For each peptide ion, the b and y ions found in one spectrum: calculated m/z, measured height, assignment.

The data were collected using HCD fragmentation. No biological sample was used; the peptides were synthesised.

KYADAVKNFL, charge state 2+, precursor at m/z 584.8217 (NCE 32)
132.102 / 19% = y1 | 275.137 / 19% = b5(2+) | 279.170 / 73% = y2 | 292.166 / 31% = b2 | 363.203 / 27% = b3
393.213 / 12% = y3 | 445.740 / 31% = b8(2+) | 478.230 / 38% = b4 | 519.274 / 27% = b9(2+) | 521.308 / 100% = y4
549.267 / 35% = b5 | 648.335 / 100% = b6 | 691.414 / 27% = y6 | 776.430 / 50% = b7 | 806.441 / 27% = y7
877.478 / 62% = y8 | 890.473 / 19% = b8 | 1037.542 / 4% = b9 | 1040.541 / 42% = y9

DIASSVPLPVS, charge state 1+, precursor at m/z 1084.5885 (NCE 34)
205.118 / 2% = y2 | 229.118 / 11% = b2 | 300.155 / 16% = b3 | 302.171 / 100% = y3 | 387.187 / 5% = b4
415.255 / 4% = y4 | 474.219 / 2% = b5 | 512.308 / 26% = y5 | 573.288 / 3% = b6 | 611.376 / 2% = y6
670.341 / 1% = b7

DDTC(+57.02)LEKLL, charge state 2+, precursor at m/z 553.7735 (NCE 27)
132.102 / 100% = y1 | 231.061 / 53% = b2 | 245.186 / 51% = y2 | 332.109 / 27% = b3 | 373.281 / 50% = y3
388.223 / 15% = y6(2+) | 431.684 / 17% = b7(2+) | 438.747 / 63% = y7(2+) | 488.226 / 11% = b8(2+) | 492.139 / 17% = b4
502.324 / 45% = y4 | 605.224 / 28% = b5 | 615.408 / 53% = y5 | 734.266 / 62% = b6 | 775.438 / 49% = y6
862.361 / 31% = b7 | 876.486 / 24% = y7 | 975.445 / 75% = b8